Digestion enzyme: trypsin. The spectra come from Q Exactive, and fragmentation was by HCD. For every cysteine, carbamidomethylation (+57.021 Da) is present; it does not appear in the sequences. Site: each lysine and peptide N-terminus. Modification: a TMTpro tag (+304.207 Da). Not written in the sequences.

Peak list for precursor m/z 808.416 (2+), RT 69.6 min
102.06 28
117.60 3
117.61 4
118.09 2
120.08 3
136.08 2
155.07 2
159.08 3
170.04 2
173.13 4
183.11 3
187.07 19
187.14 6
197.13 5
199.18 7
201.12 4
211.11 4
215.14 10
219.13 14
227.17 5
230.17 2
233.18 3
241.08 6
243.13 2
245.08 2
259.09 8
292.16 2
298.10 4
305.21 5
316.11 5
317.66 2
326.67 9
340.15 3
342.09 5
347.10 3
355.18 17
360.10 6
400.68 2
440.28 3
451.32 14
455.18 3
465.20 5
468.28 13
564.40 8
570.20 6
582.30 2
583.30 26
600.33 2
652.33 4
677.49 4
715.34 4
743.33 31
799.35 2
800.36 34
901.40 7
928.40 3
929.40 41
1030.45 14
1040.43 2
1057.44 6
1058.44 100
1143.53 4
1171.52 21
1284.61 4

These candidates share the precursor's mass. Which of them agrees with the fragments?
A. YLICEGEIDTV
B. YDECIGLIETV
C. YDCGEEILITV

Answer: C, YDCGEEILITV. How many b and y ions does each candidate match? 3 for A, 4 for B and 10 for C.

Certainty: 99%
Assignments:
ion	m/z
y1	118.09
y2	219.13
b1	468.28
b2	583.30
b3	743.33
b4	800.36
b5	929.40
b6	1058.44
b7	1171.52
b8	1284.61
y2-18	201.12
b6-18	1040.43
a1	440.28
a3	715.34
a5	901.40
a6	1030.45
a7	1143.53
internal-GE-28	159.08
internal-GE	187.07
internal-IT-28	187.14
internal-IT-18	197.13
internal-IL-28	199.18
internal-IT	215.14
internal-IL	227.17
internal-EE-18	241.08
internal-EI	243.13
internal-EE	259.09
internal-GEE-18	298.10
internal-GEE	316.11
internal-CGE	347.10
imm. E	102.06
imm. Y	136.08
whole tag	305.21